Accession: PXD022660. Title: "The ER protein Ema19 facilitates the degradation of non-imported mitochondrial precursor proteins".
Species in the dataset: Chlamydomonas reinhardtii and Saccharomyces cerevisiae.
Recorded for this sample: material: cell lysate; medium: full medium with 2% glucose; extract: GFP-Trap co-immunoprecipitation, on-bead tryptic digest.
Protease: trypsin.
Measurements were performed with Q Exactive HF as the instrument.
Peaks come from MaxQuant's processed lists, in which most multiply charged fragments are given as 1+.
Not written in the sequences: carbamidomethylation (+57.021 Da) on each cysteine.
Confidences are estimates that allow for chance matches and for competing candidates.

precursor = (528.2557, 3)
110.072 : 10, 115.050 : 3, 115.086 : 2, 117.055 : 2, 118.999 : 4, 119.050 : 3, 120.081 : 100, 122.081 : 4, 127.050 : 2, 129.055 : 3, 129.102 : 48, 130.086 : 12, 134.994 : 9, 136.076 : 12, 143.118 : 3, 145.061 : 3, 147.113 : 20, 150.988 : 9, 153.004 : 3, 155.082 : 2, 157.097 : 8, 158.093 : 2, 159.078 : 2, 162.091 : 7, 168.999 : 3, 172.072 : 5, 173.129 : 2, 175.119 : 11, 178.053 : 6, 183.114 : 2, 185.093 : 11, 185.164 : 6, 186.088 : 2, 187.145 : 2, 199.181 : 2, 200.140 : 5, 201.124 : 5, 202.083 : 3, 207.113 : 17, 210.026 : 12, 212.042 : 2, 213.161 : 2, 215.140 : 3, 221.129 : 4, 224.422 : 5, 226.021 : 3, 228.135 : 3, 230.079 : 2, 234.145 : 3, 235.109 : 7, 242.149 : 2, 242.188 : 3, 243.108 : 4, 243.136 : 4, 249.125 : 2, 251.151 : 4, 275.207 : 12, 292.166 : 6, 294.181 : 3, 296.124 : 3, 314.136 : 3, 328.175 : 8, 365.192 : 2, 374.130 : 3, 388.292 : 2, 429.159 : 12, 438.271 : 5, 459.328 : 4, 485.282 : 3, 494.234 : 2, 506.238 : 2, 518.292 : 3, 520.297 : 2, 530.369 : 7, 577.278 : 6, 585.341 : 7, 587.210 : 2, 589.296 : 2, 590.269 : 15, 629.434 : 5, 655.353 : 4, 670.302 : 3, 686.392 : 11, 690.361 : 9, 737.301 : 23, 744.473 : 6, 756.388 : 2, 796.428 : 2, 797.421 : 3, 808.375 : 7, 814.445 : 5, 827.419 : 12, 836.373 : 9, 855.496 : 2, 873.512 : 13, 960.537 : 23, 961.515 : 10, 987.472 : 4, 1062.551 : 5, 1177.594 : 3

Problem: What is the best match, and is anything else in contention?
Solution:
#1 FSGNDTFQTFYKK: near certain, 99%

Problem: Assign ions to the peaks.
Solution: 120.081 [imm F] | 129.102 [y1-H2O] | 130.086 [y1-NH3] | 136.076 [imm Y] | 147.113 [y1] | 207.113 [a2] | 235.109 [b2] | 275.207 [y2] | 374.130 [int(SGND)] | 438.271 [y3] | 585.341 [y4] | 589.296 [y9++] | 686.392 [y5] | 796.428 [y6-H2O] | 797.421 [y6-NH3] | 814.445 [y6] | 961.515 [y7] | 1062.551 [y8] | 1177.594 [y9]